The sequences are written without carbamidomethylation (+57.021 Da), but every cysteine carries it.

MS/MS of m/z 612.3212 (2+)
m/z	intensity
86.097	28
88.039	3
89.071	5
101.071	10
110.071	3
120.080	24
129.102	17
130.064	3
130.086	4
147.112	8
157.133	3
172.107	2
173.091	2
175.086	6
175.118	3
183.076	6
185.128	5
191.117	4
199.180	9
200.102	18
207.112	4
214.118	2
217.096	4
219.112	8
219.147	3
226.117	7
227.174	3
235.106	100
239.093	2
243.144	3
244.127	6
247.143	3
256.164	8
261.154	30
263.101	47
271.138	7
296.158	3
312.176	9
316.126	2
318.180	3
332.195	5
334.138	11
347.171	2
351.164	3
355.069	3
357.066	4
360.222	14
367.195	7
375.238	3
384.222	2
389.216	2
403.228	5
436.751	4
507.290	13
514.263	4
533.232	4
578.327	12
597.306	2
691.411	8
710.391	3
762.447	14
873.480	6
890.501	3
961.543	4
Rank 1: DFAQALAFVNK (firm, 99%)
Precursor error: -5.5 ppm | Explained intensity: 81% | Cleavages seen: 9 of 10 | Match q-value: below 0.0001 | Organism: Nitrospira moscoviensis
Assignments: y1+ +K (147.112), y2+ +N (261.154), y3+ +V (360.222), y4+ +F (507.290), y5+ +A (578.327), y6+ +L (691.411), y7+ +A (762.447), y8+ +Q (890.501), y9+ +A (961.543), b2+ +DF (263.101), b3+ +A (334.138), b5+ +QA (533.232), y1-H2O+ (129.102), y1-NH3+ (130.086), y2-H2O+ (243.144), y2-NH3+ (244.127), y8-NH3+ (873.480), b3-H2O+ (316.126), a1+ (88.039), a2+ (235.106), internal-AL-CO (157.133), internal-AQ-CO (172.107), internal-AL (185.128), internal-FA-CO (191.117), internal-AQ (200.102), internal-VN (214.118), internal-FA (219.112), internal-FV-CO (219.147), internal-FV (247.143), internal-ALA (256.164), internal-AQA (271.138), internal-AFV (318.180), internal-LAF (332.195), internal-FAQ (347.171), internal-AQAL (384.222), immonium L/I (86.097), immonium Q (101.071), immonium F (120.080)

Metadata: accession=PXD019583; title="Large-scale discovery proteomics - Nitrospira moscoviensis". Taxon: Nitrospira moscoviensis. Sample details: run type: fraction series; strain: M-1; genome: NZ_CP011801.1; material: cells; medium: NOB mineral salts medium with nitrite; setting: membrane bioreactor, steady state; extract: soluble protein fraction, high pH reversed-phase fractionated; fraction: high pH fraction 6. The sample was digested using trypsin. Instrument for these spectra: Q Exactive.